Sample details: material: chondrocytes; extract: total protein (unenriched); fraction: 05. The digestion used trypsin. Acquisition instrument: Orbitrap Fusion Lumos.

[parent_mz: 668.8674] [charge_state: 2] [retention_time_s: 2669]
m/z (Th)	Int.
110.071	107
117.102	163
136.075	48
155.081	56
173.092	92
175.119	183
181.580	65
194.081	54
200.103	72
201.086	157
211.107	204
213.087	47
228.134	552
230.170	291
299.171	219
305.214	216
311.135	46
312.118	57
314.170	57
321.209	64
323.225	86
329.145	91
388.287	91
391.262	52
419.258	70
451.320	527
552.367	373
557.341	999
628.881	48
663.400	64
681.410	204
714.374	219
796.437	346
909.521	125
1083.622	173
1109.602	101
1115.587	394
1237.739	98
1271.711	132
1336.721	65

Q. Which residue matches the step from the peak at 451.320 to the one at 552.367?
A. The distance between the peaks is 101.047, which fits the residue mass of threonine (T), 101.048.

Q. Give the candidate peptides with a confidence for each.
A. VQAELDETK[+304.2071] [99%]

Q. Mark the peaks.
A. b2-NH3 211.11, b2 228.13, b3 299.17, whole tag 305.21, QAE-H2O internal 311.14, AEL internal 314.17, QAE internal 329.15, y1 451.32, y2 552.37, y3-H2O 663.40, y3 681.41, y4 796.44, y5 909.52, y7 1109.60, prec 1336.72

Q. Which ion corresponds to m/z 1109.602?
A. m/z 1109.602 is assigned as y7, that is, the last 7 residues (AELDETK), charge 1+.

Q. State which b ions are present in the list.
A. b2 and b3.

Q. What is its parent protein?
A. Synaptobrevin homolog YKT6 (Ykt6, Q9CQW1), residues 142 to 150.

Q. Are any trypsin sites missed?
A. The peptide contains none.